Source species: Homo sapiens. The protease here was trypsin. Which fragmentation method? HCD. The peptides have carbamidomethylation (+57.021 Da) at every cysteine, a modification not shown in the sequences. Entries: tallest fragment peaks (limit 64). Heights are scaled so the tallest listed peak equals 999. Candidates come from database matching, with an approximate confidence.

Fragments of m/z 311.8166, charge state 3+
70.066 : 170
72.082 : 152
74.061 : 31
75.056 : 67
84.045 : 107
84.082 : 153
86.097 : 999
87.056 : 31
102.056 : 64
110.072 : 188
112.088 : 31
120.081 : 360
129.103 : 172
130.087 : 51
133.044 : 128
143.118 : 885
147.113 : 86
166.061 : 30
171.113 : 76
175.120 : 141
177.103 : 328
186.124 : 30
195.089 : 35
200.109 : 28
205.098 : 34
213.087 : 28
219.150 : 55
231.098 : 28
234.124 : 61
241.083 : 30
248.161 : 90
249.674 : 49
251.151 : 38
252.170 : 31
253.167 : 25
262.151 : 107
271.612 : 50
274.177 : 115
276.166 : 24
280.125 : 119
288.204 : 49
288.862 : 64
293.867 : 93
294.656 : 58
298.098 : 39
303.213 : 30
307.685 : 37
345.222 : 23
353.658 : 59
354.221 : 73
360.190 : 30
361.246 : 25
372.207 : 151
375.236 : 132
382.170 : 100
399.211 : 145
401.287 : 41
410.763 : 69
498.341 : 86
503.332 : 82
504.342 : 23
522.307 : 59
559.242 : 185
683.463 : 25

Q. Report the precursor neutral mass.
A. Multiplying (m/z − 1.00728) by 3 gives a neutral mass of 932.428 Da.

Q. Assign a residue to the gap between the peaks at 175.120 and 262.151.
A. A gap of 87.031 fits serine (S), residue mass 87.032.

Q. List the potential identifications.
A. GLGFCHSR
Confidence: 99%
Competing matches: nothing close

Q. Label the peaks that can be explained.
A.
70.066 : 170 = ?
72.082 : 152 = ?
74.061 : 31 = ?
75.056 : 67 = ?
84.045 : 107 = ?
84.082 : 153 = ?
86.097 : 999 = imm. L/I
87.056 : 31 = ?
102.056 : 64 = ?
110.072 : 188 = imm. H
112.088 : 31 = imm. R-NH3
120.081 : 360 = imm. F
129.103 : 172 = ?
130.087 : 51 = ?
133.044 : 128 = imm. C(cam)
143.118 : 885 = a2
147.113 : 86 = ?
166.061 : 30 = ?
171.113 : 76 = b2
175.120 : 141 = y1
177.103 : 328 = int(GF-CO)
186.124 : 30 = ?
195.089 : 35 = ?
200.109 : 28 = y3++
205.098 : 34 = int(GF)
213.087 : 28 = ?
219.150 : 55 = ?
231.098 : 28 = ?
234.124 : 61 = ?
241.083 : 30 = ?
248.161 : 90 = ?
249.674 : 49 = ?
251.151 : 38 = ?
252.170 : 31 = ?
253.167 : 25 = ?
262.151 : 107 = y2
271.612 : 50 = y4-NH3++
274.177 : 115 = ?
276.166 : 24 = ?
280.125 : 119 = y4++
288.204 : 49 = ?
288.862 : 64 = ?
293.867 : 93 = ?
294.656 : 58 = ?
298.098 : 39 = int(CH)
303.213 : 30 = ?
307.685 : 37 = ?
345.222 : 23 = ?
353.658 : 59 = y5++
354.221 : 73 = ?
360.190 : 30 = ?
361.246 : 25 = ?
372.207 : 151 = ?
375.236 : 132 = ?
382.170 : 100 = y6++
399.211 : 145 = y3
401.287 : 41 = ?
410.763 : 69 = ?
498.341 : 86 = ?
503.332 : 82 = ?
504.342 : 23 = ?
522.307 : 59 = ?
559.242 : 185 = y4
683.463 : 25 = ?

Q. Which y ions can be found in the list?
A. y1, y2, y3, y4, y5 and y6.

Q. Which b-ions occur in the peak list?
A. b2.

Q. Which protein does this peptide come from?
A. Cyclin-dependent kinase 5 (CDK5, Q00535), residues 113 to 120.